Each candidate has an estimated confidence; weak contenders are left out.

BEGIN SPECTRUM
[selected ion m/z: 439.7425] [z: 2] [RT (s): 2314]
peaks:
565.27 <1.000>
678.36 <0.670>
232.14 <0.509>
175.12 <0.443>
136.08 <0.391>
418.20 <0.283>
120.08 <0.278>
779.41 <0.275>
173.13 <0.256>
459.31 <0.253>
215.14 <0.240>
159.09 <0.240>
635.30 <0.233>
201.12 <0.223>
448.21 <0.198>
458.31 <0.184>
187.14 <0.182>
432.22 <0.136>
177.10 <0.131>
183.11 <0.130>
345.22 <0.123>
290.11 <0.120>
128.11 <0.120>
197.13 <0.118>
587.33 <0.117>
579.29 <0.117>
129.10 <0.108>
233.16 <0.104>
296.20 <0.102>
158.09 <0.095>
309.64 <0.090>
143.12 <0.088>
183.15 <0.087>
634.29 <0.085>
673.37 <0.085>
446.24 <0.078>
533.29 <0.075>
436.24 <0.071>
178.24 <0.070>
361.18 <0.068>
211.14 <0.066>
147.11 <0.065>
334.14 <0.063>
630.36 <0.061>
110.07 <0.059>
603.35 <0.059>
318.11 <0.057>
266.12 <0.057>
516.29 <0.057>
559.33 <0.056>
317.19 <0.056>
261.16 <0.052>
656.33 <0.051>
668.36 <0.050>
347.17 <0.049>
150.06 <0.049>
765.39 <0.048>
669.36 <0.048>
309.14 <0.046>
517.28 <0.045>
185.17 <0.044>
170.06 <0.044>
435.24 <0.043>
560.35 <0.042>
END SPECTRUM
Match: VTIFADGR (almost certain)
Monoisotopic mass: 877.4658 Da; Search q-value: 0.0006; Residues whose order the peaks leave open: none
Ion assignments: 120.08: imm(F) | 158.09: y1-17 | 173.13: a2 | 175.12: y1 | 183.11: b2-18 | 187.14: int(TI-28) | 197.13: int(TI-18) | 201.12: b2 | 215.14: int(TI) | 232.14: y2 | 233.16: int(IF-28) | 261.16: int(IF) | 296.20: b3-18 | 334.14: int(FAD) | 347.17: y3 | 418.20: y4 | 565.27: y5 | 678.36: y6 | 779.41: y7
Apparently also in the isolation window: GFNLEAAR, charge 2, m/z 439.23; its peaks: 317.19: y3 | 432.22: b4 | 446.24: y4 | 673.37: y6

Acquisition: The sample analysed here came from Moorella thermoacetica ATCC 39073. Conditions of this sample: strain: ATCC 39073. The sample was digested using trypsin. Mass spectrometer Orbitrap Fusion Lumos, fragmentation HCD.